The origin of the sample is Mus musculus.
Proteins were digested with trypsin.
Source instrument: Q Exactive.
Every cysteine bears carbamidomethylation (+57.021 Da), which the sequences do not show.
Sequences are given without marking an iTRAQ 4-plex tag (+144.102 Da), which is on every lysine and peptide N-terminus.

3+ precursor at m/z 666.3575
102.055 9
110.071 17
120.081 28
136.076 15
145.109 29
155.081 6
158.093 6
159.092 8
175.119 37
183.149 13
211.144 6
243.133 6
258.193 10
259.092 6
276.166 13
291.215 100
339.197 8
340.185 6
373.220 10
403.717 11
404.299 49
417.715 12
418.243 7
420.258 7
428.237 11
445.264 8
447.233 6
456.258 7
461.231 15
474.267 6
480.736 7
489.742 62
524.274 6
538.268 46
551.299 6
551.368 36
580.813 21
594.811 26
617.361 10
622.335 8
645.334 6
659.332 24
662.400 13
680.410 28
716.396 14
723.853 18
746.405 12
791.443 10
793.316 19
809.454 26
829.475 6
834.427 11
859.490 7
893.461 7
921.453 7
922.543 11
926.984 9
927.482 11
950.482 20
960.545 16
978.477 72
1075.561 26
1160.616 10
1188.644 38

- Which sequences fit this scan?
  GSRPYESGPLEEFLK (confident)

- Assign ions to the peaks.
  y1 = 291.215, y2 = 404.299, y3 = 551.368, y4 = 680.410, y5 = 809.454, y6 = 922.543, b3 = 445.264, b6 = 834.427, b6^2 = 417.715, b7 = 921.453, b7^2 = 461.231, b8 = 978.477, b8^2 = 489.742, b9^2 = 538.268, b10^2 = 594.811, b11^2 = 659.332, b12^2 = 723.853, y4-18 = 662.400, y5-18 = 791.443, b3-17 = 428.237, b8-18^2 = 480.736, a7 = 893.461, a8 = 950.482, int(GP) = 155.081, int(PL-28) = 183.149, int(PL) = 211.144, int(LE) = 243.133, int(EE) = 259.092, int(PLE) = 340.185, immonium E = 102.055, immonium F = 120.081, immonium Y = 136.076, cleaved tag = 145.109

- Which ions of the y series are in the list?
  y1, y2, y3, y4, y5 and y6.

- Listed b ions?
  b3, b6, b7, b8, b9, b10, b11 and b12.

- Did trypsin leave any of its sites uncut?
  None were missed.

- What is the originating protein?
  85/88 kDa calcium-independent phospholipase A2 (Pla2g6, P97819), residues 552 to 566.